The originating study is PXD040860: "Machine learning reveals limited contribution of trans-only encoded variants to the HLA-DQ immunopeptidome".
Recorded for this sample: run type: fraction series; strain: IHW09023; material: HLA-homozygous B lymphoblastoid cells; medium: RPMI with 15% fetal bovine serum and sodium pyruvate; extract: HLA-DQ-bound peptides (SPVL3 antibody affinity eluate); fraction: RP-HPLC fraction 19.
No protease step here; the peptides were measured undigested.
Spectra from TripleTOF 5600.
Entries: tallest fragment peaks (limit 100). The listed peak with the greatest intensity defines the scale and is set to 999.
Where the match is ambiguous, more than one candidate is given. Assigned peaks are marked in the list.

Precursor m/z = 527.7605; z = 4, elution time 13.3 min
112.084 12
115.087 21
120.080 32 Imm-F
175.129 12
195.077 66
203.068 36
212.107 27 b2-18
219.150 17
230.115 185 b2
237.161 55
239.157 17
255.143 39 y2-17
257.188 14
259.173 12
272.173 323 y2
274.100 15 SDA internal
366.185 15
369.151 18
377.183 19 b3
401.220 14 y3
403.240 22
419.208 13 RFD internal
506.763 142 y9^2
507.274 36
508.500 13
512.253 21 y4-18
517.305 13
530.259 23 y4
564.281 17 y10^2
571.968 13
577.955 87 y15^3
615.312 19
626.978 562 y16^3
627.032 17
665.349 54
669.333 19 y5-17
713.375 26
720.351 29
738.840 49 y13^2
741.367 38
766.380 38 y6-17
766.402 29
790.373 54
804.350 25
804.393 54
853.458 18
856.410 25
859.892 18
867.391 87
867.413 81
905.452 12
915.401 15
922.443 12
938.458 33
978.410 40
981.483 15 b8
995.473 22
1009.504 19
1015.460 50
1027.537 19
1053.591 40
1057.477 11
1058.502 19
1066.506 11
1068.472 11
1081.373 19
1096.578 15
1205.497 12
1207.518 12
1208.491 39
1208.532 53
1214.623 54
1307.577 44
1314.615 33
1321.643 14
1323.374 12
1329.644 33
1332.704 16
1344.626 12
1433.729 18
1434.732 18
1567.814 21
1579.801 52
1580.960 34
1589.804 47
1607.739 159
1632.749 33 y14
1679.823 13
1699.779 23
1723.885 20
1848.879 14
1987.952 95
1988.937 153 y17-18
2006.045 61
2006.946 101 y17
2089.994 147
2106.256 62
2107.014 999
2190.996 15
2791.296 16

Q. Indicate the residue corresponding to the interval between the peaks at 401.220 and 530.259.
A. They sit 129.039 apart, and that matches glutamate (E) (residue mass 129.043).

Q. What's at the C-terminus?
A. Residue: arginine (R).

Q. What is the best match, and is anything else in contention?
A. TQFVRFDSDAASPREEPR
Assignment confidence: 0.99